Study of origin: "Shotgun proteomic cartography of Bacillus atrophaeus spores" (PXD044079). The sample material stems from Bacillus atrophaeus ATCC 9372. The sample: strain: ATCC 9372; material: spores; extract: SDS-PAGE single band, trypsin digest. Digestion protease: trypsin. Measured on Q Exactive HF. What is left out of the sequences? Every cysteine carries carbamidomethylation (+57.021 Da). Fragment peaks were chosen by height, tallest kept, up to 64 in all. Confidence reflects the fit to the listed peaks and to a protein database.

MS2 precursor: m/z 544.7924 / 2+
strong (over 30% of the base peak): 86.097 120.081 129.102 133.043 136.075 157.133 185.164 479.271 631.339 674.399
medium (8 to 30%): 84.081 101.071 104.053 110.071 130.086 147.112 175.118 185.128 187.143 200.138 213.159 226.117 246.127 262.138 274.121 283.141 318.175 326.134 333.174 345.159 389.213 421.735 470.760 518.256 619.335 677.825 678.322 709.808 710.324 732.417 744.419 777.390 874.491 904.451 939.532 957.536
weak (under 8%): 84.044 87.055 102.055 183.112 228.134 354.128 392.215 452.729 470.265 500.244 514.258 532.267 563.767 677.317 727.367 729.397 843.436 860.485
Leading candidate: ALCLIEANGK (prob. 99%)
PTMs: only the fixed ones; Molecular formula: C46H81N13O15S; Mass error: +0.6 ppm; Matched intensity: 40%; Cleavages seen: 7 of 9; From protein: Spore outer coat protein (BATR1942_03510, A0ABN3ZBU1)
Ion assignments: 147.112 y1; 318.175 y3; 389.213 y4; 518.256 y5; 631.339 y6; 744.419 y7; 904.451 y8; 452.729 y8(2+); 185.128 b2; 345.159 b3; 129.102 y1-H2O; 130.086 y1-NH3; 500.244 y5-H2O; 157.133 a2; 84.044 E-H2O immonium; 84.081 K-NH3 immonium; 86.097 L/I immonium; 87.055 N immonium; 102.055 E immonium; 133.043 C(cam) immonium